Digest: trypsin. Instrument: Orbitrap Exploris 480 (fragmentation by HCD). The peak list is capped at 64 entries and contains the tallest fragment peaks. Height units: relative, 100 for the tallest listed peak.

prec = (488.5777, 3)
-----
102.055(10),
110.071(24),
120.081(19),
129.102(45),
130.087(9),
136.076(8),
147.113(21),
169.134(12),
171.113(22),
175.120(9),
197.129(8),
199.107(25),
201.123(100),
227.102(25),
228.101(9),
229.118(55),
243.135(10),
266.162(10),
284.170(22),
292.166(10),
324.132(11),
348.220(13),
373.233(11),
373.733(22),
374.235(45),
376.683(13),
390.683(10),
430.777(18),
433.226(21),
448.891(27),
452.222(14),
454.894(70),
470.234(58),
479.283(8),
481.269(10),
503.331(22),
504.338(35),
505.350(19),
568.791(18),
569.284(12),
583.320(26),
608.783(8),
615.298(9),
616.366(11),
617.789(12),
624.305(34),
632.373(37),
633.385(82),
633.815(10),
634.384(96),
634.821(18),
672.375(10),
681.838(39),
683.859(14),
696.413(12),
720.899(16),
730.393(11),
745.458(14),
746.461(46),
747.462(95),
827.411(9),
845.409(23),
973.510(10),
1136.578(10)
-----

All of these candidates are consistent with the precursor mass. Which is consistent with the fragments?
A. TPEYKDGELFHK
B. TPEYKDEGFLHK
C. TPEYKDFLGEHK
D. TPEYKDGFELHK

The answer is C.

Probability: 0.99
Peak assignments: 102.055 Imm-E, 110.071 Imm-H, 120.081 Imm-F, 129.102 y1-H2O, 130.087 y1-NH3, 136.076 Imm-Y, 147.113 y1, 171.113 a2, 199.107 b2, 266.162 y2-H2O, 284.170 y2, 292.166 y5(2+), 324.132 int GEH, 452.222 y4-H2O, 454.894 y11(3+), 470.234 y4, 568.791 y9(2+), 583.320 y5, 624.305 y10-H2O(2+), 681.838 y11(2+), 730.393 y6, 827.411 y7-H2O, 845.409 y7, 973.510 y8, 1136.578 y9